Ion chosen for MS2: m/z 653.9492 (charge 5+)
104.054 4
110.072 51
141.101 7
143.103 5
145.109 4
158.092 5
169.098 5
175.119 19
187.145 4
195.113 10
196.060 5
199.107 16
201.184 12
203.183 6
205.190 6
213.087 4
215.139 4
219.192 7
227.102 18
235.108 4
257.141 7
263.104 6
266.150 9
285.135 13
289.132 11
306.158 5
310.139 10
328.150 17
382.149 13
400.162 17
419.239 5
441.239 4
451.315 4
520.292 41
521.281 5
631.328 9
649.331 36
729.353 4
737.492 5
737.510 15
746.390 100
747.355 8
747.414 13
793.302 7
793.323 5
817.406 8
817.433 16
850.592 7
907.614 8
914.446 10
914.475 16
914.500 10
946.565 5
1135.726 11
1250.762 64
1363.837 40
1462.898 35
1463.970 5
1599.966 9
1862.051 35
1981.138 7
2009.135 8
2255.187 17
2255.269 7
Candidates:
1. [iTRAQ8plex]-K[iTRAQ8plex]LGIDDLVHFDFMDPPAPETLMR, 99%
PTMs: an iTRAQ 8-plex tag on the N-terminus and an iTRAQ 8-plex tag on K1 | Chemical formula: C134[13C]14H233N35[15N]2O41S2 | Precursor error: -1.2 ppm | Matched intensity: 83% | Bonds covered: 19 of 22 | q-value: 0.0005 | Protein match: RNA helicase (DHX15, A0ABI7YXM1) | Position in protein: 608-630 | Protein's organism: Felis catus | Measured neutral mass: 3264.710 Da
Assignments: 175.119 = y1+; 306.158 = y2+; 419.239 = y3+; 520.292 = y4+; 649.331 = y5+; 746.390 = y6+; 817.433 = y7+; 914.475 = y8+; 737.510 = b1+; 850.592 = b2+; 907.614 = b3+; 1135.726 = b5+; 1250.762 = b6+; 1363.837 = b7+; 1462.898 = b8+; 1599.966 = b9+; 1862.051 = b11+; 2009.135 = b12+; 2255.187 = b14+; 158.092 = y1-NH3+; 289.132 = y2-NH3+; 631.328 = y5-H2O+; 729.353 = y6-NH3+; 1981.138 = a12+; 141.101 = internal PA-CO; 169.098 = internal PA; 187.145 = internal TL-CO; 195.113 = internal PP; 199.107 = internal PE-CO; 213.087 = internal DP; 215.139 = internal TL; 227.102 = internal PE; 235.108 = internal FD-CO; 257.141 = internal HF-CO; 263.104 = internal FD; 266.150 = internal PPA; 285.135 = internal HF; 310.139 = internal DPP; 328.150 = internal PET; 400.162 = internal HFD; 104.054 = M immonium; 110.072 = H immonium

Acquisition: The sample was obtained from Felis catus. Sample details: time: 7 days post-infection. Cleavage enzyme: trypsin. The peptides were measured on TripleTOF 5600.